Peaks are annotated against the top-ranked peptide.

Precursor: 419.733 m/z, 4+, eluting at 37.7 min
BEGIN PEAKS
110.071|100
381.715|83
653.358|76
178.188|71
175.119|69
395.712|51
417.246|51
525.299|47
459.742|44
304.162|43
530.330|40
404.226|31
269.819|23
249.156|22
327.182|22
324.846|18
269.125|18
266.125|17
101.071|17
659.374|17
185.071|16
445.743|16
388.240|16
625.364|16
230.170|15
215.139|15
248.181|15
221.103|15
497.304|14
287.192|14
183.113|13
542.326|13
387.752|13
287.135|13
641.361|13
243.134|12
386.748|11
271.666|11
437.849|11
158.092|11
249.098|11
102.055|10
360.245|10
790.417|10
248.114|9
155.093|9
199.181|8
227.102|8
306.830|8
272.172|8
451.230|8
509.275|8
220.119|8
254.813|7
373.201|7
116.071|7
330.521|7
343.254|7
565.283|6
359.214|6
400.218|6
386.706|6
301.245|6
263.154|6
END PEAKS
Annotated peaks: 101.07 -> immonium Q, 102.06 -> immonium E, 110.07 -> immonium H, 158.09 -> y1-NH3, 175.12 -> y1, 215.14 -> internal EL-CO, 230.17 -> cleaved tag, 243.13 -> internal EL, 263.15 -> b3++, 266.13 -> internal HQ, 287.14 -> y2-NH3, 287.19 -> b1, 304.16 -> y2, 306.83 -> b6+++, 327.18 -> b4++, 360.25 -> a2, 386.71 -> b5-H2O++, 388.24 -> b2, 395.71 -> b5++, 400.22 -> y3-NH3, 417.25 -> y3, 451.23 -> b6-NH3++, 459.74 -> b6++, 497.30 -> a3, 509.28 -> b7++, 525.30 -> b3, 530.33 -> y4, 565.28 -> b8-NH3++, 625.36 -> a4, 641.36 -> y5-H2O, 653.36 -> b4, 659.37 -> y5, 790.42 -> b5
Rank 1: (+229.16)-GTHQHQVELIER (firm, 99%)
PTMs: a TMT 6/10/11-plex tag on the N-terminus
Molecular formula: C69[13C]4H119N22[15N]O22
Explained intensity: 61%
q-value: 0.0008
From protein: E3 ubiquitin-protein ligase BRE1A (RNF20, Q5VTR2)
Residues whose order the peaks leave open: none

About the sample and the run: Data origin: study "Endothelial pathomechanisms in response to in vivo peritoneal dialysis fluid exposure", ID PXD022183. Organism(s): Homo sapiens. enzyme=trypsin. Tandem mass spectra were obtained on Q Exactive by means of HCD fragmentation.